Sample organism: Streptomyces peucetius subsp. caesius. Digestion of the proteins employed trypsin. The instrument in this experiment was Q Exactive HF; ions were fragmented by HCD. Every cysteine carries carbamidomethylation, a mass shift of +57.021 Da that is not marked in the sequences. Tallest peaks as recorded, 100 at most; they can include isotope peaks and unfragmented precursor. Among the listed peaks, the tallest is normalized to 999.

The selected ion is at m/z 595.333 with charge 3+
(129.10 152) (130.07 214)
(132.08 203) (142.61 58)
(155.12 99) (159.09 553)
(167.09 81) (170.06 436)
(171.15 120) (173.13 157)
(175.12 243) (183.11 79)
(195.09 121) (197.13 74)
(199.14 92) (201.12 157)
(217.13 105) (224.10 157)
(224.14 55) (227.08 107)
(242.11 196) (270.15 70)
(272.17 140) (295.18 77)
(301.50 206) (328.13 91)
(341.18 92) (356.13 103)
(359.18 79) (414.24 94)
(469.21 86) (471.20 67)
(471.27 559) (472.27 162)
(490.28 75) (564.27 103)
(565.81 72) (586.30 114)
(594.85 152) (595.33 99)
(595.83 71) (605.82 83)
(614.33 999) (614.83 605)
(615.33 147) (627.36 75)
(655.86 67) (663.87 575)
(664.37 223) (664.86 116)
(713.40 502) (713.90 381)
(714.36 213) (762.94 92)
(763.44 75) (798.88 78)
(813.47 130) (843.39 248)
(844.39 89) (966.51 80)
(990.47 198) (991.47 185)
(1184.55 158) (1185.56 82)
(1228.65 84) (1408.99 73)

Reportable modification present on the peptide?
No modifications to list.

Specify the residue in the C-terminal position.
It is arginine (R).

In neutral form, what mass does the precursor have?
Applying (m/z − 1.00728) × 3 yields 1782.977 Da.

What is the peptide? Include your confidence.
ASTVVVPFNLEAQRPR
Assignment confidence: 0.99

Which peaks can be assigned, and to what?
| m/z | ion |
|---|---|
| 175.12 | y1+ |
| 242.11 | b3-H2O+ |
| 272.17 | y2+ |
| 341.18 | b4-H2O+ |
| 565.81 | y9++ |
| 595.33 | precursor+++ |
| 605.82 | y10-NH3++ |
| 614.33 | y10++ |
| 614.83 | y10++ iso1 |
| 615.33 | y10++ iso2 |
| 627.36 | y5+ |
| 663.87 | y11++ |
| 664.37 | y11++ iso1 |
| 713.40 | y12++ |
| 713.90 | y12++ iso1 |
| 762.94 | y13++ |
| 813.47 | y14++ |
| 966.51 | y8-NH3+ |
| 1228.65 | b12+ |
Another precursor seems to contribute: WGELIGHFEGADGPAAR (3+, m/z 594.96): y4+ 414.24, y5+ 471.27, y9+ 843.39, y10+ 990.47, y12+ 1184.55